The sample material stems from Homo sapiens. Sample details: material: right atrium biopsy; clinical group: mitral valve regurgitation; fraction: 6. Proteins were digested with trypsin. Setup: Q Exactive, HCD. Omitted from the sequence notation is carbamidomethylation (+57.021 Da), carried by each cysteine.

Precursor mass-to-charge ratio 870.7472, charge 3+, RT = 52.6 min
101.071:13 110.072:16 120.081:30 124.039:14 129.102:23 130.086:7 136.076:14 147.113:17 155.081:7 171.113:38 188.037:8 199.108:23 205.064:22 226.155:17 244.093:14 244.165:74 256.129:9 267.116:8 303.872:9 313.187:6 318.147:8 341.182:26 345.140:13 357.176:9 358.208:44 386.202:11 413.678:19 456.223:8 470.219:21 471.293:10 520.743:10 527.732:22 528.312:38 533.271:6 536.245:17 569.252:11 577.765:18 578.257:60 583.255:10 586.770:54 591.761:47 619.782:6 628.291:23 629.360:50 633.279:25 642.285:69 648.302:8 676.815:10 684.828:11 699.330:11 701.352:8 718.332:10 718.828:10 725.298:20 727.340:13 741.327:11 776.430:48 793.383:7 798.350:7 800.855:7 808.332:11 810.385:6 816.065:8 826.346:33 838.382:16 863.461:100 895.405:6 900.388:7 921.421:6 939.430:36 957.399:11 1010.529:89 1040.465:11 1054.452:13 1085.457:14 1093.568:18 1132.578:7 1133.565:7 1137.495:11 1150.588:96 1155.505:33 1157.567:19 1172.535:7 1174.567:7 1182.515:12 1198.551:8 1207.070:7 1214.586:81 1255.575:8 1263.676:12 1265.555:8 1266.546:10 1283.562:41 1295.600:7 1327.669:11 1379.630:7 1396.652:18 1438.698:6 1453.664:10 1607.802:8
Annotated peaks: 147.113 is y1 +K, 244.165 is y2 +P, 358.208 is y3 +N, 471.293 is y4 +L, 528.312 is y5 +G, 629.360 is y6 +T, 776.430 is y7 +F, 863.461 is y8 +S, 1010.529 is y9 +F, 1157.567 is y10 +M(+15.99), 1214.586 is y11 +G, 1327.669 is y12 +I, 199.108 is b2 +TP, 256.129 is b3 +G, 357.176 is b4 +T, 826.346 is b7 +W(+31.99)NH, 413.678 is b7++, 939.430 is b8 +I, 470.219 is b8++, 520.743 is b9++ +T, 1155.505 is b10 +D, 578.257 is b10++, 1283.562 is b11 +Q, 642.285 is b11++, 1396.652 is b12 +I, 1453.664 is b13 +G, 727.340 is b13++, 800.855 is b14++ +M(+15.99), 129.102 is y1-H2O, 130.086 is y1-NH3, 226.155 is y2-H2O, 341.182 is y3-NH3, 1093.568 is y10-CH4SO, 1150.588 is y11-CH4SO, 1263.676 is y12-CH4SO, 1438.698 is y13-NH3, 1607.802 is y15-CH4SO, 808.332 is b7-H2O, 921.421 is b8-H2O, 1137.495 is b10-H2O, 569.252 is b10-H2O++, 1265.555 is b11-H2O, 1266.546 is b11-NH3, 633.279 is b11-H2O++, 1379.630 is b12-NH3, 718.332 is b13-H2O++, 718.828 is b13-NH3++, 171.113 is a2, 798.350 is a7, 1255.575 is a11, 155.081 is PG internal, 205.064 is GM(+15.99) internal, 244.093 is DQ internal, 318.147 is IGM(+15.99) internal, 345.140 is TDQ internal, 386.202 is TGLN internal, 725.298 is PGTW(+31.99)NH internal, 101.071 is Q immonium, 110.072 is H immonium, 120.081 is F immonium
ID: TPGTW(+31.99)NHITDQIGM(+15.99)FSFTGLNPK
Match confidence: high
Formula: C116H172N30O37S | Calculated monoisotopic mass: 2609.2220 Da | Error: -0.9 ppm | Intensity explained: 76% | Bonds covered: 19 of 22 | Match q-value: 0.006 | Protein match: Aspartate aminotransferase, cytoplasmic (GOT1, P17174) | Residues: 347-369 | Species: Homo sapiens | Order not fixed by the main ion series: T1-P2, W5-H7